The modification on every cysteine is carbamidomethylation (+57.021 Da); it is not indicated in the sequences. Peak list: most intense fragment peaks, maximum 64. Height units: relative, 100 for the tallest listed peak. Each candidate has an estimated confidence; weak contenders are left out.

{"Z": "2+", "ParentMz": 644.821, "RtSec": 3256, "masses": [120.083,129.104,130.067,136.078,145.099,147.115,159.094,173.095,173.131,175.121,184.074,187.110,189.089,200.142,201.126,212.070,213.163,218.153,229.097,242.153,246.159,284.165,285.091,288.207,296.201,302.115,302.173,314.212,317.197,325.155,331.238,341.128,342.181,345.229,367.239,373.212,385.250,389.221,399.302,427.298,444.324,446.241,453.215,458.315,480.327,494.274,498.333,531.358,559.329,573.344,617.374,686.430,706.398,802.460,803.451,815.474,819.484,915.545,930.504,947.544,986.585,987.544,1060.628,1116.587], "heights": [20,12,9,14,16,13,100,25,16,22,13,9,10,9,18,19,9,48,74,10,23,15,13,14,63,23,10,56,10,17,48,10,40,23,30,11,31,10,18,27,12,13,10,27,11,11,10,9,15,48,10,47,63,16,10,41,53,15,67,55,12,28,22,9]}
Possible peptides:
* GDWDELDIVAR: very strong, 99%
Formula: C56H85N15O20
Intensity explained: 27%
Backbone bonds with an ion: 9 of 10
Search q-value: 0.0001
Peak assignments: 159.09 [immonium W], 175.12 [y1], 246.16 [y2], 341.13 [b3-H2O], 345.23 [y3], 458.32 [y4], 573.34 [y5], 686.43 [y6], 815.47 [y7], 930.50 [y8], 1116.59 [y9]
Another precursor seems to contribute: NNLQIFIEAAR (2+, m/z 644.86): 229.10 [b2], 317.20 [y3], 342.18 [b3], 446.24 [y4], 559.33 [y5], 706.40 [y6], 819.48 [y7], 947.54 [y8], 1060.63 [y9]

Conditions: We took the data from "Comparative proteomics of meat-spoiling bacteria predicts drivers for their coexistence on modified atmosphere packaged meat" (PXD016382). Conditions of this sample: material: bacterial cells; medium: meat simulation medium; time: exponential growth phase. Digestion of the proteins employed trypsin. Setup: Q Exactive HF-X, HCD.